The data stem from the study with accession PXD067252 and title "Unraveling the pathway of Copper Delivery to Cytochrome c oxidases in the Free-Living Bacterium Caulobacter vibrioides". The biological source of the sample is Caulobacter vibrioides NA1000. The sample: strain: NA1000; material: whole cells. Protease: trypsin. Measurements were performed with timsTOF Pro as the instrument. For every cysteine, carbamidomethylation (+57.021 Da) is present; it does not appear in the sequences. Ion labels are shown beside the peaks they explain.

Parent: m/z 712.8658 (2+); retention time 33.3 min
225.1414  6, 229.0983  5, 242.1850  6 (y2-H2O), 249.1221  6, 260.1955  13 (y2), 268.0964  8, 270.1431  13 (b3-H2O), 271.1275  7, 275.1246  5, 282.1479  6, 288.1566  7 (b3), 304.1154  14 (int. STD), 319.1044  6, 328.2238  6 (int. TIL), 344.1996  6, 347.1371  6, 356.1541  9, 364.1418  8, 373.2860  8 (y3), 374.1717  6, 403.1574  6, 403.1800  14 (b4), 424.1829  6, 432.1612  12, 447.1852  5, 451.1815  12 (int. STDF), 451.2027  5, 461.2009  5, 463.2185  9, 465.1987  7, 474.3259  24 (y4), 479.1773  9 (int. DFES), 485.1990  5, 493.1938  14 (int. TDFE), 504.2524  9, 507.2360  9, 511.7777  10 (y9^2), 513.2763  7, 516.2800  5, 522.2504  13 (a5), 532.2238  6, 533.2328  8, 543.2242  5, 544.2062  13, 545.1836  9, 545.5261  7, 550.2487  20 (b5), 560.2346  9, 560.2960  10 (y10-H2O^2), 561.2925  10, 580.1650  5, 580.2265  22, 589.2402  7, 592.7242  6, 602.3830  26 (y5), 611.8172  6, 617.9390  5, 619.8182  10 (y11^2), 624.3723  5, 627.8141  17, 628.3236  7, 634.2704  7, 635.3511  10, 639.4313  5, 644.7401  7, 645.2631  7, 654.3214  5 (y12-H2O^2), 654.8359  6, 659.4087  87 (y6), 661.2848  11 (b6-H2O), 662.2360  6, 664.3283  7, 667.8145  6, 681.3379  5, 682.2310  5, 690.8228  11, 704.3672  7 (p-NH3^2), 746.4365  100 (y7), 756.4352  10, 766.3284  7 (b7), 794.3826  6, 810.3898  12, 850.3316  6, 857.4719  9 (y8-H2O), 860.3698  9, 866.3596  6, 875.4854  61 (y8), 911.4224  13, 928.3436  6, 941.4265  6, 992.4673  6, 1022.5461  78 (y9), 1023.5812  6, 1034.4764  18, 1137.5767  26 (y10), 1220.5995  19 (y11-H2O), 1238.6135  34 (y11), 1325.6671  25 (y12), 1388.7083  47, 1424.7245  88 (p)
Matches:
1) VSTDFESGQTILK, high
PTMs: none
Elemental formula: C62H101N15O23
Calculated mass: 1423.7195 Da
Precursor mass error: -1.7 ppm
Backbone bonds with an ion: 11 of 12
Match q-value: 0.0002
Protein: Elongation factor G (fusA, B8H414)
Species: Caulobacter vibrioides
Measured neutral mass: 1423.717 Da
Order not fixed by the main ion series: L12-K13